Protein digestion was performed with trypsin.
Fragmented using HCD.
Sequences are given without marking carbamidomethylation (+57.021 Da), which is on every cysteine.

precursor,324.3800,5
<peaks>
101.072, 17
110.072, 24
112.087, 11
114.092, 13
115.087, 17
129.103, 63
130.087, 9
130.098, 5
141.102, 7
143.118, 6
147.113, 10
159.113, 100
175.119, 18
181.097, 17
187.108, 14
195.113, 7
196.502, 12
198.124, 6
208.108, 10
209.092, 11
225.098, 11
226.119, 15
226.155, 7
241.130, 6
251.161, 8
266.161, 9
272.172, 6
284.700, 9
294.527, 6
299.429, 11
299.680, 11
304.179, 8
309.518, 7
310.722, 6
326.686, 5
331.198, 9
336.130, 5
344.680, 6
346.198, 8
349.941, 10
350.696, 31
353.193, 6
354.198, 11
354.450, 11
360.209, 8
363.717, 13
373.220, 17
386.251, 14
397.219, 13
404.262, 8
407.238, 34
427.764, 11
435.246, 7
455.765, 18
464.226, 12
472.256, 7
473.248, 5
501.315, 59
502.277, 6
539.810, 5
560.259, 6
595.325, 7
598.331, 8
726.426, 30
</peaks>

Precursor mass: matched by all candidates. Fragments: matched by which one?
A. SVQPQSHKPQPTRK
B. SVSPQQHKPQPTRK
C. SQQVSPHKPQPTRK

Choice A (SVQPQSHKPQPTRK).

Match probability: 90%
Fragment ions: Q immonium (101.072); H immonium (110.072); R-NH3 immonium (112.087); y1-H2O+ (129.103); y1-NH3+ (130.087); y1+ (147.113); a2+ (159.113); b2+ (187.108); y4++ (251.161); y8+++ (331.198); int. SHK (353.193); y9+++ (360.209); y6++ (363.717); y3-H2O+ (386.251); y3+ (404.262); y7++ (427.764); y11+++ (435.246); y4+ (501.315); y9++ (539.810); y10-NH3++ (595.325); y6+ (726.426)